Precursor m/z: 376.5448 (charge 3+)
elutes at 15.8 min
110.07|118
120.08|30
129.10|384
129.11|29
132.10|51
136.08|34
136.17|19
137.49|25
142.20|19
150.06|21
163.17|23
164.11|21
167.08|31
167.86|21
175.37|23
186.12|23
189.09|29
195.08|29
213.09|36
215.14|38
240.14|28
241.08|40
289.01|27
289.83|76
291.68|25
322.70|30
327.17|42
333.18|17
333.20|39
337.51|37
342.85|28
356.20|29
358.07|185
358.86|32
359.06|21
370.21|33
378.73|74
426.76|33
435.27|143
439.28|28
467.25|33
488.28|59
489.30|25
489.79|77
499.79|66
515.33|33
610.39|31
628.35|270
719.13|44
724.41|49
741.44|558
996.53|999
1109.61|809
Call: EEKPRAREL
How sure: 99%
Lower-ranked matches: none
Formula: C47H82N16O16; Monoisotopic mass: 1126.6095 Da; Precursor mass error: +2.7 ppm; Intensity explained: 40%; Backbone bonds with an ion: 6 of 8; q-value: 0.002; Measured neutral mass: 1126.613 Da; Order taken from the database: A6-E8
Peaks accounted for:
| m/z | ion |
|---|---|
| 132.10 | y1 |
| 488.28 | y4 |
| 322.70 | y5++ |
| 741.44 | y6 |
| 435.27 | y7++ |
| 499.79 | y8++ |
| 996.53 | b8 |
| 724.41 | y6-NH3 |
| 426.76 | y7-NH3++ |
| 241.08 | b2-H2O |

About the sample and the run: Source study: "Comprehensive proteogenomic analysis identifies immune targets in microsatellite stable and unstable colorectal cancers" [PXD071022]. Sample origin: Homo sapiens. Conditions of this sample: material: primary tumor tissue (colon); clinical group: colorectal signet ring cell carcinoma; extract: HLA class I peptides (W6/32 immunoprecipitation). Peptides analyzed as is, no protease digest. The mass spectrometer used for acquisition was Orbitrap Ascend.